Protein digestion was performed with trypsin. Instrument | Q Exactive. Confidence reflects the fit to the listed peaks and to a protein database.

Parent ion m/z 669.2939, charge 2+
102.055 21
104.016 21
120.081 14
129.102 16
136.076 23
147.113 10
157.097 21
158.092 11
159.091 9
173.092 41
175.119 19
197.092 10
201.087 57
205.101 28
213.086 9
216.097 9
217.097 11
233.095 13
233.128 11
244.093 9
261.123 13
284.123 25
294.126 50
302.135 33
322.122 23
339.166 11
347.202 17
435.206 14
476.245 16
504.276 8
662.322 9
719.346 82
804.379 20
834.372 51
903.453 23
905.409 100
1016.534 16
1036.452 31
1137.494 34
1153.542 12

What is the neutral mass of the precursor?
Computed: 1336.573 Da. Method: (m/z − 1.00728) × 2.

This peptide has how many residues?
Residue count: 12.

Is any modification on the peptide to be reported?
Modifications to report: none.

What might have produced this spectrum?
AETMADGWETAR (confident, 99%)

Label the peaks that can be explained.
102.055 -> imm E, 158.092 -> y1-NH3, 159.091 -> imm W, 173.092 -> a2, 175.119 -> y1, 201.087 -> b2, 205.101 -> TM-CO internal, 233.095 -> TM internal, 244.093 -> ADG internal, 284.123 -> b3-H2O, 302.135 -> b3, 347.202 -> y3, 476.245 -> y4, 662.322 -> y5, 719.346 -> y6, 834.372 -> y7, 905.409 -> y8, 1036.452 -> y9, 1137.494 -> y10

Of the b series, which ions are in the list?
b2 and b3.

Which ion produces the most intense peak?
Identity of m/z 905.409: y8 - the last 8 residues (ADGWETAR), charge 1+.

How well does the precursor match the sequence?
The theoretical value, m/z 669.2932, yields a relative error of +1.1 ppm.